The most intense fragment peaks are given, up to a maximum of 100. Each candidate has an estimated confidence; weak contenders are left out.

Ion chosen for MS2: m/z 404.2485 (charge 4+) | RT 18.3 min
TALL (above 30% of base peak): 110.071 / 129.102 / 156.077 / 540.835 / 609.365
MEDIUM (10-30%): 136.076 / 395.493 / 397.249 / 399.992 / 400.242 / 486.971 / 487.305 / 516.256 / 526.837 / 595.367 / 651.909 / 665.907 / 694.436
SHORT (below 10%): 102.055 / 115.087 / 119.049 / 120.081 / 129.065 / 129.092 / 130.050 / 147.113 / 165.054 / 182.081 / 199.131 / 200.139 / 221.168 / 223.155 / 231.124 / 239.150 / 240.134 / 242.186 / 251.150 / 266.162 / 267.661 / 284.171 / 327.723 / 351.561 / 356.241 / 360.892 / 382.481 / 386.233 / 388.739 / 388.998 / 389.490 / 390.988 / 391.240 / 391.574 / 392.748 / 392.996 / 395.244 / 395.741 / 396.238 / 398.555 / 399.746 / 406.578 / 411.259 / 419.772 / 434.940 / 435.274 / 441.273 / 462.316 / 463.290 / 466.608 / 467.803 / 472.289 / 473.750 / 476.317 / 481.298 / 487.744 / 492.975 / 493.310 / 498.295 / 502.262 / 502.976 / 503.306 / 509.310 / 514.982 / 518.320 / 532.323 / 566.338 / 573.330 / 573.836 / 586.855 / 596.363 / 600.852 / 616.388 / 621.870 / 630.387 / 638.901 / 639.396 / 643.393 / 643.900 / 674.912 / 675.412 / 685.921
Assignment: AKRINVRIEHIKH (99%)
Modified residues: none
Formula: C71H124N26O17
Calculated monoisotopic mass: 1612.9638 Da
Error: +0.7 ppm
Intensity explained: 55%
Cleavages seen: 10 of 12
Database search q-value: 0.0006
Labelled peaks: [(102.06, "imm(E)"), (110.07, "imm(H)"), (156.08, "y1+"), (199.13, "y3++"), (200.14, "b2+"), (223.16, "internal HI-CO"), (242.19, "internal IK"), (251.15, "internal HI"), (266.16, "y2-H2O+"), (267.66, "y4++"), (284.17, "y2+"), (356.24, "b3+"), (360.89, "b9+++"), (399.75, "prec-H2O++++"), (399.99, "prec-NH3++++"), (400.24, "prec-NH3++++ M+1"), (406.58, "b10+++"), (411.26, "b7-NH3++"), (419.77, "b7++"), (467.80, "b8-NH3++"), (476.32, "b8++"), (486.97, "b12+++"), (487.31, "b12+++ M+1"), (514.98, "y12+++"), (532.32, "b9-NH3++"), (540.84, "b9++"), (566.34, "b5-NH3+"), (573.33, "y9++"), (573.84, "y9++ M+1"), (600.85, "b10-NH3++"), (609.37, "b10++"), (665.91, "b11++")]

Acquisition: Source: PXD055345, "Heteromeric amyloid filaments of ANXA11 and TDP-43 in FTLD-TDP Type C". The sample was prepared from Homo sapiens. Proteins were proteolysed with chymotrypsin. MS2 spectra: HCD, acquired on Q Exactive Plus.